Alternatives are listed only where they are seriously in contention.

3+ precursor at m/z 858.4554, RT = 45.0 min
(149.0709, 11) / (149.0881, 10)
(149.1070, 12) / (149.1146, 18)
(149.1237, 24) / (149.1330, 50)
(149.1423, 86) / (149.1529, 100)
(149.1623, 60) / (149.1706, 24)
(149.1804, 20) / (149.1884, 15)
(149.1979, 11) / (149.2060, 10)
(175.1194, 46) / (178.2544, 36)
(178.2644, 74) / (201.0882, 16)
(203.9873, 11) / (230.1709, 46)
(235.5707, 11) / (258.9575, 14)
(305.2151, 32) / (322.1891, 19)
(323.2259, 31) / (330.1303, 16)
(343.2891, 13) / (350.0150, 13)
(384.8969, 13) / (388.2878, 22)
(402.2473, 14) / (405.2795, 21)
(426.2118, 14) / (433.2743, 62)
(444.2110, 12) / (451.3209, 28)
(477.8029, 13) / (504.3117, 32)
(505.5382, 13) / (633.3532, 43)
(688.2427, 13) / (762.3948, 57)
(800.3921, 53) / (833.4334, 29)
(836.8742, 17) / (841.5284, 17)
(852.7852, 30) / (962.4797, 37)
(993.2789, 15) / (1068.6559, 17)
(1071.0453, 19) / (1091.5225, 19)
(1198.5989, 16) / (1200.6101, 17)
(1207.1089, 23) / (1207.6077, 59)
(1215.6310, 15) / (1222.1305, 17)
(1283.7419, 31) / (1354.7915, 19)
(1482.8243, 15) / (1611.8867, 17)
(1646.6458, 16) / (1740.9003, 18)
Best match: [TMTpro]-QAEEAEEQANTNLSK[TMTpro]FR (secure)
Modified residues: a TMTpro tag on the N-terminus and a TMTpro tag on K15 | Chemical formula: C97[13C]14H179N27[15N]4O38 | Explained intensity: 36% | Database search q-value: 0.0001 | Neutral mass: 2572.344 Da
Peak identities: {"y1": 175.12, "cleaved tag": 305.22, "y2": 322.19, "int AEE": 330.13, "a1": 405.28, "b1": 433.27, "y5++": 477.80, "b2": 504.31, "b3": 633.35, "b4": 762.39, "b5": 833.43, "y4": 841.53, "precursor-NH3+++": 852.79, "b6": 962.48, "y6": 1068.66, "y16++": 1071.05, "b7": 1091.52, "y8": 1283.74, "y9": 1354.79, "y10": 1482.82, "y11": 1611.89, "y12": 1740.90}

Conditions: Species sampled: Mus musculus. Sample conditions: material: heart. Digestion: trypsin. These are HCD spectra acquired on Orbitrap Fusion Lumos.